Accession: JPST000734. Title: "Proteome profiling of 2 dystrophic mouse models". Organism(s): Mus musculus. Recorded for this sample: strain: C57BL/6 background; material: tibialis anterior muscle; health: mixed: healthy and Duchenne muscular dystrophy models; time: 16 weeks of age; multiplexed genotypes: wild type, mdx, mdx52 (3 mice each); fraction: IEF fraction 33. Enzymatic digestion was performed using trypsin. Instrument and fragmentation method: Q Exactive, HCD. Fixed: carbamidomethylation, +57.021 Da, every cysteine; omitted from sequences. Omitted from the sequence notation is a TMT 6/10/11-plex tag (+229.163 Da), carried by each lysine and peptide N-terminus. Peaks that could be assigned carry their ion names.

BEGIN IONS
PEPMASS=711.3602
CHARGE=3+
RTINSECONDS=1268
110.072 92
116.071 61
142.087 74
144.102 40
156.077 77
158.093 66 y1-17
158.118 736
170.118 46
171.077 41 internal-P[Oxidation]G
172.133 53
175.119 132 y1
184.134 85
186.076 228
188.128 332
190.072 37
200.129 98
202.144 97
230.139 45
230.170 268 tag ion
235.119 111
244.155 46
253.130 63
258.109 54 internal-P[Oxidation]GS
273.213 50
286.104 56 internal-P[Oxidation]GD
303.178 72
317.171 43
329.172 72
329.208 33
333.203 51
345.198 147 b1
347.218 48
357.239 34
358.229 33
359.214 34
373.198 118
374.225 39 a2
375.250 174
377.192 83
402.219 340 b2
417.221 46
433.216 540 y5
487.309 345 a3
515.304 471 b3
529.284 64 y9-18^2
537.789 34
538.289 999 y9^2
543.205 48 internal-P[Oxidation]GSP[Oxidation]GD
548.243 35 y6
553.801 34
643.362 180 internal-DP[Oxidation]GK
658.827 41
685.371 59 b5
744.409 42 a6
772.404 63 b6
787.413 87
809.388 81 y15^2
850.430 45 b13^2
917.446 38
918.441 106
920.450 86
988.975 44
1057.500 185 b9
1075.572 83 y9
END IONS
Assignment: DGIP[Oxidation]GSP[Oxidation]GDP[Oxidation]GKDGGSGR
Confidence: 75%
Neutral mass: 2131.059 Da